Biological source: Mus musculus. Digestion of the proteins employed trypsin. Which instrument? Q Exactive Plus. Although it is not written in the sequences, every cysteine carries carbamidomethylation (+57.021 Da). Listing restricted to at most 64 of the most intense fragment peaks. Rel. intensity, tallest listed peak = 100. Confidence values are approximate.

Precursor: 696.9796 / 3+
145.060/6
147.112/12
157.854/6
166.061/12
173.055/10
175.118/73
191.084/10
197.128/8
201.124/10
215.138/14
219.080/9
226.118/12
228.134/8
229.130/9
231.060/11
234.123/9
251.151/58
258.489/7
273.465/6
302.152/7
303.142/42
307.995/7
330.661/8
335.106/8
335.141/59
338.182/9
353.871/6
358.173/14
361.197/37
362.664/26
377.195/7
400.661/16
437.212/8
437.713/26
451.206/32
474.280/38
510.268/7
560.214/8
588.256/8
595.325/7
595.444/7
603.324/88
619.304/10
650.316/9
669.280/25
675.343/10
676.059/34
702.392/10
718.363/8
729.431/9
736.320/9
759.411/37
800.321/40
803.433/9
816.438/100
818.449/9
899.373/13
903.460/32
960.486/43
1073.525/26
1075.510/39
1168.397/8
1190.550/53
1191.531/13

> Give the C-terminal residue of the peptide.
Residue: arginine (R).

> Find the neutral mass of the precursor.
Subtract 1.00728 from the m/z and multiply the result by 3: 2087.917 Da.

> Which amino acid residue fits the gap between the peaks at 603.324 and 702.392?
The distance between the peaks is 99.068, which fits the residue mass of valine (V), 99.068.

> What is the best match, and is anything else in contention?
1. M[Oxidation]AAQHNMVDDGSGGVEIWR - 0.99

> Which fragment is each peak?
int. GS: 145.06
int. DG: 173.06
y1+: 175.12
a2+: 191.08
b2+: 219.08
b3-CH4SO+: 226.12
y3-NH3++: 229.13
int. DD: 231.06
b6++: 335.14
y2+: 361.20
b7++: 400.66
int. AQHN: 451.21
y3+: 474.28
y4+: 603.32
b6+: 669.28
y5+: 702.39
b7-CH4SO+: 736.32
y6+: 759.41
b7+: 800.32
y7+: 816.44
b8+: 899.37
y8+: 903.46
y9+: 960.49
y10+: 1075.51
y11+: 1190.55

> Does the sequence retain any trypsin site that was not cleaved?
No missed cleavages.

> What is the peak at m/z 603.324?
The signal at m/z 603.324 corresponds to y4+, namely the last 4 residues (EIWR), charge 1+.